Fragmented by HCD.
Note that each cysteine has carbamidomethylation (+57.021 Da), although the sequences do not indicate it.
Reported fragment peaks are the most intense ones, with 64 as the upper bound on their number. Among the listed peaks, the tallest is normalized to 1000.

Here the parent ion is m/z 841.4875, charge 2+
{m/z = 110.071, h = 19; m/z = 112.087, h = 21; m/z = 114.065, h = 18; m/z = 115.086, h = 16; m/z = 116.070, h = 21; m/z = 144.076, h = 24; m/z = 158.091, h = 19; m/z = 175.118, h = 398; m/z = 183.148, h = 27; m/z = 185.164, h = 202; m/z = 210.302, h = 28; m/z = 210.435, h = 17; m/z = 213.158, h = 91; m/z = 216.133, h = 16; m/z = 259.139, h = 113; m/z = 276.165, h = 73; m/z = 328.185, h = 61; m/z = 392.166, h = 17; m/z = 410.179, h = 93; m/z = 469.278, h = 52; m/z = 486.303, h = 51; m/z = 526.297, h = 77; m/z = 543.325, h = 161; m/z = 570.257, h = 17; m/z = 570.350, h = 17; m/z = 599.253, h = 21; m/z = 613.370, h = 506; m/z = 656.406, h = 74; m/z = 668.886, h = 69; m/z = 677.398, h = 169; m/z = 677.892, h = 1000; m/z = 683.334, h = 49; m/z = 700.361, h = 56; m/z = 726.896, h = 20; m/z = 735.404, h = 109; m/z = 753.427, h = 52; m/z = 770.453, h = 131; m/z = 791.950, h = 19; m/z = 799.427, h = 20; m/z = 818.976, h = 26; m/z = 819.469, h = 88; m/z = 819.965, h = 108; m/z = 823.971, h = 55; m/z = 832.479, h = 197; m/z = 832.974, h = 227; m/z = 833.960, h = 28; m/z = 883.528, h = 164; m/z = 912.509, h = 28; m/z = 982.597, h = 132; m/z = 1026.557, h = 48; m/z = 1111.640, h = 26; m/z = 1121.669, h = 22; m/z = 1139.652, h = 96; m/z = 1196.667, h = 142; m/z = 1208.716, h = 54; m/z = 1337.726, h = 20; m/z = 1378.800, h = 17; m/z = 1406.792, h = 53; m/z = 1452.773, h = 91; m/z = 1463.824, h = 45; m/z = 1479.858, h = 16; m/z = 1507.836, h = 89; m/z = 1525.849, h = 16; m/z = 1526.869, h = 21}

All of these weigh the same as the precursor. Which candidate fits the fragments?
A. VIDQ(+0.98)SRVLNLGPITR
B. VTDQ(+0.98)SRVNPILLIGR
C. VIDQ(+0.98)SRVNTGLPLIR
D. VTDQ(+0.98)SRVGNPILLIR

A
b and y ions that find a matching peak: 22 for A, 4 for B, 12 for C and 3 for D.

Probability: 99%
Fragment matches: 677.892 y12++, 613.370 y11++, 175.118 y1+, 832.974 precursor-NH3++, 185.164 a2+, 832.479 precursor-H2O++, 883.528 y8+, 543.325 y5+, 1196.667 b11+, 982.597 y9+, 770.453 y7+, 259.139 y2-NH3+, 735.404 y13++, 1139.652 b10+, 213.158 b2+, 1452.773 y13-NH3+, 1507.836 b14+, 526.297 y5-NH3+, 656.406 y6+, 276.165 y2+, 668.886 y12-H2O++, 328.185 b3+, 700.361 b6+, 1208.716 y11-NH3+, 1406.792 b13+, 469.278 y4-NH3+, 753.427 y7-NH3+, 486.303 y4+, 683.334 b6-NH3+, 1026.557 b9+, 912.509 b8+, 1111.640 a10+, 1121.669 y10-NH3+, 112.087 immonium R-NH3, 799.427 b7+, 726.896 y13-NH3++, 791.950 y14++, 158.091 y1-NH3+, 1378.800 a13+